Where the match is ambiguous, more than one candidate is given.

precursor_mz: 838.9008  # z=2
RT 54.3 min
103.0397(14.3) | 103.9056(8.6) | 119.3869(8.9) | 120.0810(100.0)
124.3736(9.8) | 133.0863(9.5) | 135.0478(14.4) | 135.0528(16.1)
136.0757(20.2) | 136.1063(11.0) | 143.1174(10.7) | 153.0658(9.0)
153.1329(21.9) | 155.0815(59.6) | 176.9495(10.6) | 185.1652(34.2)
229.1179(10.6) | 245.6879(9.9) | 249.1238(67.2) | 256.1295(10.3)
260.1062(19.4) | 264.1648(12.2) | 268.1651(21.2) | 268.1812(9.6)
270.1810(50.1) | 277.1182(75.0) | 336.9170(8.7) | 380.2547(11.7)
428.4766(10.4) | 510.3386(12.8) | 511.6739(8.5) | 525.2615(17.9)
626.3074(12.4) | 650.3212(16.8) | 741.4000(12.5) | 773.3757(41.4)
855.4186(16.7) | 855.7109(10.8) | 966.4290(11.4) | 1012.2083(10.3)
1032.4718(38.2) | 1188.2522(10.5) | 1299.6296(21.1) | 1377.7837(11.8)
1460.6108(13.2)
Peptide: FETPGIMQFTNEEK[Label:13C(6)] [0.99]
Modified residues: a heavy SILAC label on K14
Precursor error: +0.7 ppm
Bonds covered: 7 of 13
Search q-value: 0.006
Protein match: 2-oxoglutarate dehydrogenase complex component E1 (Ogdh, Q60597)
Precursor neutral mass: 1675.787 Da
Order taken from the database: F1-E2, P4-I6, M7-Q8, N11-E13
Matched peaks: 153.1329 (y(1)); 525.2615 (y(4)); 626.3074 (y(5)); 773.3757 (y(6)); 1032.4718 (y(8)); 1299.6296 (y(11)); 650.3212 (y(11)^2+); 277.1182 (b(2)); 136.1063 (y(1)-17); 264.1648 (y(2)-18); 249.1238 (a(2)); 155.0815 (int(PG)); 256.1295 (int(TPG)); 260.1062 (int(MQ)); 268.1651 (int(PGI)); 120.0810 (Imm-F)

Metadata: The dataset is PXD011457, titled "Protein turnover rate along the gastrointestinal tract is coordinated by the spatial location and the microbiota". Species: Mus musculus. Experimental condition: treatment: germ-free. Protease used: trypsin. Fragmentation by HCD.